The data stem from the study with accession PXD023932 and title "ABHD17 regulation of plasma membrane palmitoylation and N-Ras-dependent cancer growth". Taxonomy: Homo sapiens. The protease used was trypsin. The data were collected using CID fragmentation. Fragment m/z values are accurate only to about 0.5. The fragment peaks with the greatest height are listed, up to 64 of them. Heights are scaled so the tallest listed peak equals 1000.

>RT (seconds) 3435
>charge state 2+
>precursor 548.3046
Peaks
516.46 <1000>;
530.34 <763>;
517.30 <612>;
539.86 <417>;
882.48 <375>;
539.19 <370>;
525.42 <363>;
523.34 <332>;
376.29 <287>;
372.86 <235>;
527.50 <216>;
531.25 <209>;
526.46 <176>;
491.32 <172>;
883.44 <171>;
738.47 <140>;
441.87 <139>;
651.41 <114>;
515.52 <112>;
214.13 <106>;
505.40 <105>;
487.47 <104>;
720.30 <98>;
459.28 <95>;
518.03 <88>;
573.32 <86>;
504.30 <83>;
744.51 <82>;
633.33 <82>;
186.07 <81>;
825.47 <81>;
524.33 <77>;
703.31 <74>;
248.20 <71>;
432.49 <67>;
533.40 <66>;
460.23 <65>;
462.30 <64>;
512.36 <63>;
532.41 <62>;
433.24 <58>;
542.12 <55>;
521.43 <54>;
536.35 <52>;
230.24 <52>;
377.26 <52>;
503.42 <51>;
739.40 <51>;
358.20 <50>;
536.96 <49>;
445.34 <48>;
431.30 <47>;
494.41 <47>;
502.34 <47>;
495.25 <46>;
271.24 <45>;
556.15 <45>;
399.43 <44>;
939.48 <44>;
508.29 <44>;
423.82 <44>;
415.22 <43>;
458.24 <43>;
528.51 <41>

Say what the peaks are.
376.29 → y1 +K[TMT6plex]
523.34 → y2 +F
651.41 → y3 +Q
738.47 → y4 +S
825.47 → y5 +S
882.48 → y6 +G
441.87 → y6²⁺
491.32 → y7²⁺ +V
214.13 → b2 +NV
271.24 → b3 +G
358.20 → b4 +S
445.34 → b5 +S
573.32 → b6 +Q
720.30 → b7 +F
505.40 → y2-H2O
633.33 → y3-H2O
556.15 → b6-NH3
703.31 → b7-NH3
186.07 → a2
539.19 → p-H2O²⁺
377.26 → y1 M+1
524.33 → y2 M+1
739.40 → y4 M+1
883.44 → y6 M+1

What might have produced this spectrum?
1. NVGSSQFK[TMT6plex] [confident]

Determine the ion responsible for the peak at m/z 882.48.
The peak at m/z 882.48 comes from y6, that is, the last 6 residues (GSSQFK), charge 1+.

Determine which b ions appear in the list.
b2, b3, b4, b5, b6 and b7.

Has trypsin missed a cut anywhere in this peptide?
None.